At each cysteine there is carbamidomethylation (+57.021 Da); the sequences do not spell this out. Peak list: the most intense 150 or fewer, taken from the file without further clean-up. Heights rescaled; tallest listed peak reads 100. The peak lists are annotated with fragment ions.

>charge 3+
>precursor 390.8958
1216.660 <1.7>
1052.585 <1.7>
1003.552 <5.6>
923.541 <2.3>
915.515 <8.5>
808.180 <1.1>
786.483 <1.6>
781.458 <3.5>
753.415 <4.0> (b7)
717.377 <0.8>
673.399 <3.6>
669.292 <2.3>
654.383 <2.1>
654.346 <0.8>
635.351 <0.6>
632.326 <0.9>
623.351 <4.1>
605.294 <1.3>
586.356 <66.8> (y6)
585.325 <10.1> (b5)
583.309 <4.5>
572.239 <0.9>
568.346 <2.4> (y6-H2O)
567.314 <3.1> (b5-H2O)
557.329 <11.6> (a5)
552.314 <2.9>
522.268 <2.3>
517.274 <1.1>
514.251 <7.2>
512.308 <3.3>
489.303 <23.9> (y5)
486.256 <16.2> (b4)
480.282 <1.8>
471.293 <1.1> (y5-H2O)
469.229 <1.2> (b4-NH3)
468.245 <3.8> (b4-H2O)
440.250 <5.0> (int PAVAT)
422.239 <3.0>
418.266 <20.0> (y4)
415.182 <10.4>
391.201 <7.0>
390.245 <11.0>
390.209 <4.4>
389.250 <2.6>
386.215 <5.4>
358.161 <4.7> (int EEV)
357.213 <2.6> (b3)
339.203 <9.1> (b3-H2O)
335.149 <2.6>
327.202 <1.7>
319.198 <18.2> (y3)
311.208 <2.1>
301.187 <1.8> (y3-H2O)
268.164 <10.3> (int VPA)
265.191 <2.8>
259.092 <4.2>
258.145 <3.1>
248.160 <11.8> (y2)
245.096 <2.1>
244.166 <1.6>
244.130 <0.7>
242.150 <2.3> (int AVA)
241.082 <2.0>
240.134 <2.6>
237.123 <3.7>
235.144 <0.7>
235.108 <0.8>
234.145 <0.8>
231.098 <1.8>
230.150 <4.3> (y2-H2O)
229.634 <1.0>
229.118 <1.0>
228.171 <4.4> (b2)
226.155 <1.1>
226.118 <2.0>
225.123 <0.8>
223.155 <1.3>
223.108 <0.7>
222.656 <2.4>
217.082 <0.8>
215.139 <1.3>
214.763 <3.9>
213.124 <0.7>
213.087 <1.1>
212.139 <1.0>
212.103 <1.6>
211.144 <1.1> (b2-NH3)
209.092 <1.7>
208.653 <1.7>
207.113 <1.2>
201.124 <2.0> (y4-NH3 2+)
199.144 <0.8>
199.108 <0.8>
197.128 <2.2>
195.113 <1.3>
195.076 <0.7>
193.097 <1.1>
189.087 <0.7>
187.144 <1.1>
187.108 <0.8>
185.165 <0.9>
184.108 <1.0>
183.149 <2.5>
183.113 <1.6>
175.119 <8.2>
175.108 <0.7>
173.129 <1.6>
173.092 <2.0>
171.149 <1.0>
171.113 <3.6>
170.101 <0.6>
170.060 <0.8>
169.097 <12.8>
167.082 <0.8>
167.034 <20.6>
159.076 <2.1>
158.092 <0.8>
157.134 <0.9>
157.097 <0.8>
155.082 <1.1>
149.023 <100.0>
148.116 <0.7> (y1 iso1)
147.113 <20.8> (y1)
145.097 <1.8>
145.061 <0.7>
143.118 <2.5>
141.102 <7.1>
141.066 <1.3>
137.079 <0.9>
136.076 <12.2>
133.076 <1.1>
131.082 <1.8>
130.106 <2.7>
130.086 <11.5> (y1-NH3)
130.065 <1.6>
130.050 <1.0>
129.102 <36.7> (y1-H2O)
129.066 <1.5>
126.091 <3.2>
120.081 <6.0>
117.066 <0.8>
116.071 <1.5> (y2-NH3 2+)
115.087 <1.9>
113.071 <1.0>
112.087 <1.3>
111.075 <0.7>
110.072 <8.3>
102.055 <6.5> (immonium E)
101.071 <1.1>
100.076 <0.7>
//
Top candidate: VKEEVPAVATK 99%
PTMs: none | Formula: C52H91N13O17 | Theoretical neutral mass: 1169.6656 Da | Explained intensity: 44% | Bond coverage: 9 of 10 | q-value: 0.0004 | Observed mass: 1169.666 Da

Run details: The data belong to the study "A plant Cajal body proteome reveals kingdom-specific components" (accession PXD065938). Sample organism: Nicotiana benthamiana. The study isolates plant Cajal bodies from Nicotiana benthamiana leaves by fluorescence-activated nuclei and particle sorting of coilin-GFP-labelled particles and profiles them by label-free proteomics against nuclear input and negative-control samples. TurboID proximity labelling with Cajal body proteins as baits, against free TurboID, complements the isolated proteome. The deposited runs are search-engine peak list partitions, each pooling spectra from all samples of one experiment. Proteins were subjected to digestion with trypsin. Fragments with a clear isotope pattern were recalculated as singly charged ions.